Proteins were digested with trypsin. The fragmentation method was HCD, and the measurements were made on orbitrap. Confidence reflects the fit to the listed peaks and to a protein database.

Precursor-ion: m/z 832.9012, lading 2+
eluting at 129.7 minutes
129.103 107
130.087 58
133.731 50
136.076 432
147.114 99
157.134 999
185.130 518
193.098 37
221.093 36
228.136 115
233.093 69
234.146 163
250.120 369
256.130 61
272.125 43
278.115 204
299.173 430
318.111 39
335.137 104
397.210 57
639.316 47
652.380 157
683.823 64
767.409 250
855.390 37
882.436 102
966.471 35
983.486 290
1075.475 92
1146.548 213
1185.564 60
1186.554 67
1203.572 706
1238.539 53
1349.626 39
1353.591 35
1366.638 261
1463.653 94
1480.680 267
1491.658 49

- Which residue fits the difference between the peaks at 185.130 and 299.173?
  The separation is 114.043, consistent with asparagine (N) at residue mass 114.043.

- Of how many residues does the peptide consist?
  Length: 14 residues.

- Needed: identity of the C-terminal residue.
  Lysine (K).

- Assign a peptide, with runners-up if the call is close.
  - AINYGYTDDRVYSK	99%

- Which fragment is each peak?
  147.114: y1+, 234.146: y2+, 397.210: y3+, 652.380: y5+, 767.409: y6+, 882.436: y7+, 983.486: y8+, 1146.548: y9+, 1203.572: y10+, 1366.638: y11+, 683.823: y11++, 1480.680: y12+, 185.130: b2+, 299.173: b3+, 129.103: y1-H2O+, 130.087: y1-NH3+, 1185.564: y10-H2O+, 1186.554: y10-NH3+, 1463.653: y12-NH3+, 157.134: a2+, 193.098: int(YG-CO), 221.093: int(YG), 228.136: int(IN), 250.120: int(NY-CO), 278.115: int(NY), 335.137: int(NYG), 136.076: immonium Y